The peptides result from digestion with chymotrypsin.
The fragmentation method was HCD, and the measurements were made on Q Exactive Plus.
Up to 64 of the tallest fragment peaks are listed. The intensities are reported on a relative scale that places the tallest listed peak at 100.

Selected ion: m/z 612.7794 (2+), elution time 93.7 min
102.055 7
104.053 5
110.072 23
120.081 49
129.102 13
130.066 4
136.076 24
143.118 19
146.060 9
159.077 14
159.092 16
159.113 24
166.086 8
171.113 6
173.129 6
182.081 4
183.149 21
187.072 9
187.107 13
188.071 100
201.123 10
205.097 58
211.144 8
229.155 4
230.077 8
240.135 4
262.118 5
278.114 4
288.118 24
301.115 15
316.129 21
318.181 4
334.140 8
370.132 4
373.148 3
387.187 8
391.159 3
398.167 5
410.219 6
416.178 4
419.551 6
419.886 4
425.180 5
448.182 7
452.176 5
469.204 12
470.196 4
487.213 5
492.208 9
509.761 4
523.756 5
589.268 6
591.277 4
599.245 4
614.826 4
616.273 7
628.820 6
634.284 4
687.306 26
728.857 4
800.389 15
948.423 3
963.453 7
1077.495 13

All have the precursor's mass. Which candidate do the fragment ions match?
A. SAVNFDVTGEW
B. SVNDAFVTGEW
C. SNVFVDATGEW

B, that is, SVNDAFVTGEW.

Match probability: 99%
Assignments: 102.06 [immonium E] | 120.08 [immonium F] | 159.09 [immonium W] | 159.11 [a2] | 187.11 [b2] | 205.10 [y1] | 288.12 [internal-TGE] | 301.12 [internal-NDA] | 316.13 [y2-H2O] | 318.18 [internal-AFV] | 334.14 [y2] | 373.15 [y3-H2O] | 387.19 [internal-VTGE] | 391.16 [y3] | 398.17 [b4-H2O] | 416.18 [b4] | 448.18 [internal-NDAF] | 469.20 [b5-H2O] | 487.21 [b5] | 492.21 [y4] | 591.28 [y5] | 616.27 [b6-H2O] | 634.28 [b6]